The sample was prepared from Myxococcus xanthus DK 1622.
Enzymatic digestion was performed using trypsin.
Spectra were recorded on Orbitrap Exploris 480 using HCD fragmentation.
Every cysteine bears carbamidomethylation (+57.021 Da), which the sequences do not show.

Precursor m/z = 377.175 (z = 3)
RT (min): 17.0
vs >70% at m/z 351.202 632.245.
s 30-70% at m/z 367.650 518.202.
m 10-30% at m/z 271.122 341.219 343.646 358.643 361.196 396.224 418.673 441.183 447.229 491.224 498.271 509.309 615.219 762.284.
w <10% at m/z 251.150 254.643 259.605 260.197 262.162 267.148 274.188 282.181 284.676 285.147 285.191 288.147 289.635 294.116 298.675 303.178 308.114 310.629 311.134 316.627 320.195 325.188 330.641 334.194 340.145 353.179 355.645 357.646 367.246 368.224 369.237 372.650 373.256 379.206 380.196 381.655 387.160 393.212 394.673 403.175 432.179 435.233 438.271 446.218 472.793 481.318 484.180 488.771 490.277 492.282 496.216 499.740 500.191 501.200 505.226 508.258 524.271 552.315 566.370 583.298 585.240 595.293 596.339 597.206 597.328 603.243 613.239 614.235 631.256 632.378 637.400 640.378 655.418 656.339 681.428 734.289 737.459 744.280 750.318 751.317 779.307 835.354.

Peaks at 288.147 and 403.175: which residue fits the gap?
The spacing comes out at 115.028. That corresponds to aspartate (D), residue mass 115.027.

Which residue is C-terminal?
K, that is, lysine.

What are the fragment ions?
y3+ 351.202, y4+ 498.271, y8++ 499.740, b2+ 288.147, b3+ 403.175, b4+ 518.202, b4++ 259.605, b5+ 632.245, b5++ 316.627, b6+ 779.307, y5-NH3+ 595.293, y8-NH3++ 491.224, b2-NH3+ 271.122, b4-H2O+ 500.191, b5-H2O+ 614.235, b5-NH3+ 615.219, b5-NH3++ 308.114, b6-NH3+ 762.284, a6+ 751.317, internal RDD 387.160

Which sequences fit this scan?
MRDDNFFGK
ID confidence: secure, 99%